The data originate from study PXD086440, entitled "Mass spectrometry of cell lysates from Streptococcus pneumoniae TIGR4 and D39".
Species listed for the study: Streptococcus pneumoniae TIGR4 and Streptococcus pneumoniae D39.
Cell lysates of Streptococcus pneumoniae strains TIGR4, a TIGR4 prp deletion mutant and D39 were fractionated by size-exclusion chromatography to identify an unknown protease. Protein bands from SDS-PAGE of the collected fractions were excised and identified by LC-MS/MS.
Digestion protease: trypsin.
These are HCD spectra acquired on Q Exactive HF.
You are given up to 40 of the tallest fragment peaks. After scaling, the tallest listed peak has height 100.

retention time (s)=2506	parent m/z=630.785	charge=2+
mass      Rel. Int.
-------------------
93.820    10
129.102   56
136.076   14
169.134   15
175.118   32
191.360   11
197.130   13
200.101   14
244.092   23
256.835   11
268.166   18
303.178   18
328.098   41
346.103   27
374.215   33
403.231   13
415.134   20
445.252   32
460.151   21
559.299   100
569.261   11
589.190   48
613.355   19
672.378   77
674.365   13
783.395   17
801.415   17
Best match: (-17.03)-QSM(+15.99)NEINAAQR
Chance of being right: 0.99
Formula: C49H81N17O20S
Monoisotopic mass: 1259.5564 Da
Explained intensity: 67%
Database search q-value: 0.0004
Precursor neutral mass: 1259.555 Da
Residues the ladder does not order: Q1-M3
What each peak is: 175.12 = y(1) | 303.18 = y(2) | 374.22 = y(3) | 445.25 = y(4) | 559.30 = y(5) | 672.38 = y(6) | 801.42 = y(7) | 346.10 = b(3) | 460.15 = b(4) | 589.19 = b(5) | 328.10 = b(3)-18 | 200.10 = internal-AQ | 244.09 = internal-NE